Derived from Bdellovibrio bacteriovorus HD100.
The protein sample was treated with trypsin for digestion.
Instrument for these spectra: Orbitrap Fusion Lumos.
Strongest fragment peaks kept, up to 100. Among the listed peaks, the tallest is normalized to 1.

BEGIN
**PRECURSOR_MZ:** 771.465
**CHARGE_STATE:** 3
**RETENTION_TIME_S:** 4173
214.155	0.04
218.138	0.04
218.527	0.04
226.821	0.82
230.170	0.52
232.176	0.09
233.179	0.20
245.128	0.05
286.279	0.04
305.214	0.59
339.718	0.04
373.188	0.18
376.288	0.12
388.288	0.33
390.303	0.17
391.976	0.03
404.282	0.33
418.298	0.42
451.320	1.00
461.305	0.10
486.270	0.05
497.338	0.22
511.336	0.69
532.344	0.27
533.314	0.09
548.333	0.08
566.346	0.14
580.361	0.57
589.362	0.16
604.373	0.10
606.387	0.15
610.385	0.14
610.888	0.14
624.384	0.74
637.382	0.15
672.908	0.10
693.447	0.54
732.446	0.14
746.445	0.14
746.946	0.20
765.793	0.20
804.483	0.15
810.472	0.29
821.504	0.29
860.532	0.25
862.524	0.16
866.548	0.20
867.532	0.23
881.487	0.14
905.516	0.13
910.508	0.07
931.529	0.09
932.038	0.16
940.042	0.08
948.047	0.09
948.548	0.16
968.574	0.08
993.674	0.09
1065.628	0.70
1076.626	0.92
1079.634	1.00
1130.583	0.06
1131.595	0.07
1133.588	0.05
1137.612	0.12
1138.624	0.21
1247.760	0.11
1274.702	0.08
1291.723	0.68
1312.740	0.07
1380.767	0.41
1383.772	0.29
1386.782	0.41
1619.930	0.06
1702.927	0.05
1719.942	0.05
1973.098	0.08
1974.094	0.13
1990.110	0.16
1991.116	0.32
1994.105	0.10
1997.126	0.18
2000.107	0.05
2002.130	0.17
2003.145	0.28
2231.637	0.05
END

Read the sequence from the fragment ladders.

With m/z 771.465 and charge 3+, the precursor has a neutral mass of 2311.373 Da.

y-ion series, C-terminus onward, starting at 19.018 (water plus a proton):
y1 451.320: +432.302 = K(+304.21)
y2 580.361: +129.041 = E
y3 693.447: +113.086 = L/I
y4 821.504: +128.057 = Q
y5 968.574: +147.070 = F
y6 1065.628: +97.054 = P
y8 1291.723: +226.095 = possibly E + P (order not shown)
Delta mass, final y ion to intact peptide (MH+): 1020.66 = an unassigned stretch

b ions: N-terminus first, starting mass one proton (1.007):
b1 418.298: +417.291 = L/I with the terminal +304.21
b2 532.344: +114.046 = N
b3 589.362: +57.018 = G
b 1247.760: +658.398 = an unassigned stretch
b 1619.930: +372.170 = maybe W + W
Spacing between the final b ion and MH+ minus water: 674.44 = an unassigned stretch

Across the two ladders, b 589.362 to the complement of y 1291.723: 432.30 = K(+304.21)

Sequence with mass gaps: (+304.21)-LNGK(+304.21)[226.095]PFQLEK(+304.21). Any L could be I.

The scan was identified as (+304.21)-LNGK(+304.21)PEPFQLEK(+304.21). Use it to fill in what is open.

- PE: calculated 226.095, observed 226.095
Whole peptide: calculated 2311.372 Da, measured 2311.373.

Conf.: confident, 99%
Fragment matches: 245.128 [PF internal] | 305.214 [cleaved tag] | 373.188 [PFQ internal] | 390.303 [a1+] | 418.298 [b1+] | 451.320 [y1+] | 486.270 [PFQL internal] | 511.336 [b4++] | 532.344 [b2+] | 533.314 [y6++] | 580.361 [y2+] | 589.362 [b3+] | 604.373 [NGK(+304.21) internal] | 624.384 [b6++] | 672.908 [b7++] | 693.447 [y3+] | 746.445 [b8++] | 746.946 [b8++ isotope] | 765.793 [precursor-NH3+++] | 804.483 [y4-NH3+] | 810.472 [b9++] | 821.504 [y4+] | 862.524 [y9++] | 931.529 [b11++] | 932.038 [b11++ isotope] | 948.047 [y11++] | 948.548 [y11++ isotope] | 968.574 [y5+] | 1065.628 [y6+] | 1247.760 [b6+] | 1274.702 [y8-NH3+] | 1291.723 [y8+] | 1619.930 [b9+]